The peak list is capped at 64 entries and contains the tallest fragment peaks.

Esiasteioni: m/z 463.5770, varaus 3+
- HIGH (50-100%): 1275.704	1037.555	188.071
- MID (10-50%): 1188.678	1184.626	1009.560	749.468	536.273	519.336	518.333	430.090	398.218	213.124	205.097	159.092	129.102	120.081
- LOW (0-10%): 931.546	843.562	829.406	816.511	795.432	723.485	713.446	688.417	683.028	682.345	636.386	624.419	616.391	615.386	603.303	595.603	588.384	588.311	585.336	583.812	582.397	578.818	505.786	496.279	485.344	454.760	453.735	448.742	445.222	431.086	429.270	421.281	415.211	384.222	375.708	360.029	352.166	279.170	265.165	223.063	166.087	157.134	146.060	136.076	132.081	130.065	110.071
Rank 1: KMREHLELFW
Confidence: 90%
Mods: none
Elemental formula: C65H97N17O15S
Theoretical neutral mass: 1387.7071 Da
Precursor error: +1.5 ppm
Matched intensity: 32%
From protein: Clathrin heavy chain 1 (CLTC, Q00610)
Species: Homo sapiens
Labelled peaks: H immonium (110.07); F immonium (120.08); W immonium (159.09); y1 (205.10); y2 (352.17); b6^2 (398.22); b7-H2O^2 (453.74); b9-H2O^2 (583.81); b5 (682.35); b6 (795.43); a8 (1009.56); b8 (1037.56); b9 (1184.63)

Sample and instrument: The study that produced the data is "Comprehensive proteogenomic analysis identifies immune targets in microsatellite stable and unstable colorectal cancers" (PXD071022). The sample comes from Homo sapiens. Experimental condition: material: primary tumor tissue (colon); clinical group: colorectal adenocarcinoma; extract: HLA class I peptides (W6/32 immunoprecipitation). These are peptides measured without any protease digest. Recorded on Orbitrap Ascend.